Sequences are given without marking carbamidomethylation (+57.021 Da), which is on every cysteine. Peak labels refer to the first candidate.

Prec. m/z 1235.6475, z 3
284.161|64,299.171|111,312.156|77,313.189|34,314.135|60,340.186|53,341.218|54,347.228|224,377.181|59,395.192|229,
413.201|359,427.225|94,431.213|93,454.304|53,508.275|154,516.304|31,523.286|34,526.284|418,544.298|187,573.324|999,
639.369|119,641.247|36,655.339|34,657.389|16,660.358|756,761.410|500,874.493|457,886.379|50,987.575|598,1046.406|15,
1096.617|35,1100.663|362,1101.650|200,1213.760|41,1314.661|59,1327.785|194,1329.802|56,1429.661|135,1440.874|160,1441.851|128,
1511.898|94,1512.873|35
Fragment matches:
- VQA internal, 299.171
- b3-H2O, 312.156
- QAL internal, 313.189
- SPE internal, 314.135
- PEL internal, 340.186
- LNL internal, 341.218
- y3, 347.228
- b4-H2O, 413.201
- b4, 431.213
- LNLI internal, 454.304
- a5, 516.304
- b5-H2O, 526.284
- b5, 544.298
- y5, 573.324
- b6-H2O, 639.369
- b6, 657.389
- y6, 660.358
- y7, 761.410
- y8, 874.493
- y9, 987.575
- y10, 1100.663
- y11, 1213.760
- b12, 1314.661
- y12, 1327.785
- b13, 1429.661
- y13, 1440.874
- y14, 1511.898
Top hit: ELSTILEGEDNLDFASTMVQALNLILLTSPELSK
Probability: 0.90
Modified residues: none; Chemical formula: C163H270N38O57S; Calculated monoisotopic mass: 3703.9118 Da; Bond coverage: 16 of 33; Precursor neutral mass: 3703.921 Da

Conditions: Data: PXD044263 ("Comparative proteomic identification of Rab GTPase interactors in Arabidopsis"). Material from Arabidopsis thaliana was analysed. Conditions of this sample: strain: Col-0; material: roots; treatment: naphthyl acetic acid; dose: 5 µM; time: 3 days after treatment (17 days growth); medium: 0.3x Murashige and Skoog, 1% sucrose, liquid; extract: anti-GFP co-immunoprecipitation of crosslinked microsomes. Digested with trypsin. MS instrument: Q Exactive.